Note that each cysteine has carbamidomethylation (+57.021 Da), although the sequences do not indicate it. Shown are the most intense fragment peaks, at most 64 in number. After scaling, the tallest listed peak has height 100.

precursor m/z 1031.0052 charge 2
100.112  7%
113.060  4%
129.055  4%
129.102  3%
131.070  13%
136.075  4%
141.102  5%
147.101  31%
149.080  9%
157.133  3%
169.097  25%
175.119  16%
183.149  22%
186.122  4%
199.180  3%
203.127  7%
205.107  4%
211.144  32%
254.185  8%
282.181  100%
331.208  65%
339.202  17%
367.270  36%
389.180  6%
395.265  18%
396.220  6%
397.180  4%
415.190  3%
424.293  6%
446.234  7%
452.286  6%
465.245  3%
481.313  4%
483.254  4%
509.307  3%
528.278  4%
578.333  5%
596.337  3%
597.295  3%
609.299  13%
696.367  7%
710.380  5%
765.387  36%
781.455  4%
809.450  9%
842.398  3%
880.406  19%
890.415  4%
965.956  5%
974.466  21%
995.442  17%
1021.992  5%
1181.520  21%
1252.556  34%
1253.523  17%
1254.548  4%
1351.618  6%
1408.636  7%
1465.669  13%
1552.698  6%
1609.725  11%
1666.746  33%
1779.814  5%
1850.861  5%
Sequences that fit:
1. LPAIGGSGGVAWDDGVYDGVR | very high
PTMs: none
Calculated mass: 2059.9963 Da
Error: -0.2 ppm
Bond coverage: 18 of 20
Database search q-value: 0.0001
Residues whose order the peaks leave open: G15-V16, G19-V20
Annotated peaks: 175.119 is y1+; 331.208 is y3+; 446.234 is y4+; 609.299 is y5+; 765.387 is y7+; 880.406 is y8+; 995.442 is y9+; 1181.520 is y10+; 1252.556 is y11+; 1351.618 is y12+; 1408.636 is y13+; 1465.669 is y14+; 1552.698 is y15+; 1609.725 is y16+; 1666.746 is y17+; 1779.814 is y18+; 890.415 is y18++; 1850.861 is y19+; 974.466 is y20++; 211.144 is b2+; 282.181 is b3+; 395.265 is b4+; 452.286 is b5+; 509.307 is b6+; 596.337 is b7+; 710.380 is b9+; 809.450 is b10+; 965.956 is y20-NH3++; 578.333 is b7-H2O+; 183.149 is a2+; 254.185 is a3+; 367.270 is a4+; 424.293 is a5+; 481.313 is a6+; 781.455 is a10+; 1021.992 is precursor-H2O++; 141.102 is PA-CO internal; 169.097 is PA internal; 339.202 is PAIG internal; 483.254 is PAIGGS internal; 136.075 is imm. Y

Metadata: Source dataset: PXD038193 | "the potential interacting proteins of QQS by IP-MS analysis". The sample was prepared from Arabidopsis thaliana. Sample conditions: material: anthers; time: flower stage 12-15; genotype: QQS overexpression (35S:QQS-GFP); extract: anti-GFP immunoprecipitation. Proteins were subjected to digestion with trypsin. Instrument used: LTQ. Fragmentation used: HCD.